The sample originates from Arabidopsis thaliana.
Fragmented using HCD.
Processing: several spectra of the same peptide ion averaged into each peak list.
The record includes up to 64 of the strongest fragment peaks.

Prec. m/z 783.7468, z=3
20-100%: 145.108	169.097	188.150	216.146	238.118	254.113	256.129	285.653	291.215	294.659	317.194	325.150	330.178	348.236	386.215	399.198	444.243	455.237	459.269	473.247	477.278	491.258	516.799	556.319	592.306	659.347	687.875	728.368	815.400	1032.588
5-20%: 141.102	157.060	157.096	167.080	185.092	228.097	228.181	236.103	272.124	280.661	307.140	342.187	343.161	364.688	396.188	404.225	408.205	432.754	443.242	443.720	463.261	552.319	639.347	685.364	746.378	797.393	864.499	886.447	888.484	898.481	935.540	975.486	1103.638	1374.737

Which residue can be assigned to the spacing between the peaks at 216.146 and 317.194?
Here the gap is 101.048, a match for threonine (T) with its residue mass of 101.048.

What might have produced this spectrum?
[iTRAQ4plex]-ATSSPASSAAPSSAPAK[iTRAQ4plex]DEGK[iTRAQ4plex] (prob. 0.99)

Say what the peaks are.
141.102 internal PA-CO, 145.108 tag ion, 157.096 internal SP-CO, 167.080 internal SP-H2O, 169.097 internal PA, 185.092 internal SP, 188.150 a1, 216.146 b1, 238.118 internal SPA-H2O, 254.113 internal SSP-H2O, 256.129 internal SPA, 272.124 internal SSP, 291.215 y1, 317.194 b2, 343.161 internal SSPA, 348.236 y2, 386.215 b3-H2O, 404.225 b3, 432.754 y5++, 459.269 y3-H2O, 463.261 a4, 473.247 b4-H2O, 477.278 y3, 491.258 b4, 516.799 y7++, 552.319 y8++, 556.319 internal PAK[iTRAQ4plex]D, 592.306 y4, 639.347 y10++, 659.347 b6, 685.364 internal PAK[iTRAQ4plex]DE, 687.875 y11++, 728.368 b7-H2O, 746.378 b7, 815.400 b8-H2O, 864.499 y5, 935.540 y6, 975.486 b10, 1032.588 y7, 1103.638 y8, 1374.737 y11

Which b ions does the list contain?
b1, b2, b3, b4, b6, b7 and b10.